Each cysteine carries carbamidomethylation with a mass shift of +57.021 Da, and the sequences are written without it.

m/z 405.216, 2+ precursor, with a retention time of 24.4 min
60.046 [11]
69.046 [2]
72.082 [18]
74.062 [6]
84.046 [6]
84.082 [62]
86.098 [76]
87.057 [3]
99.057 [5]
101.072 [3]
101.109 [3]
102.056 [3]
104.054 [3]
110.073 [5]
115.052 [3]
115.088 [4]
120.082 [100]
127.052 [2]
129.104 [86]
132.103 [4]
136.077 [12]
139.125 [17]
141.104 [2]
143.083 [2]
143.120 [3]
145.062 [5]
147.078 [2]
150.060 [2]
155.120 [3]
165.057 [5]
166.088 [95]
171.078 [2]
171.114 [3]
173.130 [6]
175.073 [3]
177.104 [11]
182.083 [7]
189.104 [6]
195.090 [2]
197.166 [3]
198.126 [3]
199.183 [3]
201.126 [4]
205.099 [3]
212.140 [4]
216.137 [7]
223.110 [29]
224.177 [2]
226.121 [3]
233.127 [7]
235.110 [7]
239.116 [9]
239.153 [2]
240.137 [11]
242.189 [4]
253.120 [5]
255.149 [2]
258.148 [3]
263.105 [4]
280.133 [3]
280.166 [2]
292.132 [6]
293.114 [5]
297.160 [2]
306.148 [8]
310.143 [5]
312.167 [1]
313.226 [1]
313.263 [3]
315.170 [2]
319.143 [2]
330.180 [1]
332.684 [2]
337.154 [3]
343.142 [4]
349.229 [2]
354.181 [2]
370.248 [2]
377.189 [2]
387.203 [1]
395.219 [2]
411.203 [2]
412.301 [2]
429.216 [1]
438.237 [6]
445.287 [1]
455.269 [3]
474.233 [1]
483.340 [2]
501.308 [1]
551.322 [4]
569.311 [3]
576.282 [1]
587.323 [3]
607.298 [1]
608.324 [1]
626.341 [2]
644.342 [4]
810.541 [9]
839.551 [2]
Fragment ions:
166.088 → y1+
223.110 → y2+
280.133 → y3+
337.154 → y4+
216.137 → b2+
587.323 → b7+
644.342 → b8+
205.099 → y2-H2O+
319.143 → y4-H2O+
576.282 → y7-H2O+
198.126 → b2-H2O+
255.149 → b3-H2O+
455.269 → b5-H2O+
569.311 → b7-H2O+
60.046 → a1+
87.057 → internal GG-CO
115.052 → internal GG
127.052 → internal GS-H2O
143.120 → internal LG-CO
145.062 → internal GS
171.114 → internal LG
173.130 → internal SL-CO
201.126 → internal SL
240.137 → internal GSL-H2O
258.148 → internal GSL
315.170 → internal GSLG
84.082 → immonium K-NH3
86.098 → immonium L/I
101.109 → immonium K
120.082 → immonium F
ID: SKGSLGGGF
Confidence: 60%
Competing matches: GSKGLSGGF (40%)
The fragments do not clearly separate these candidates.

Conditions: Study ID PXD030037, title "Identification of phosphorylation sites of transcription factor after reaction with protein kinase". The analysed material came from Malus domestica. Recorded for this sample: extract: in-gel chymotrypsin digest. Digestion protease: chymotrypsin. Instrument of acquisition: Q Exactive.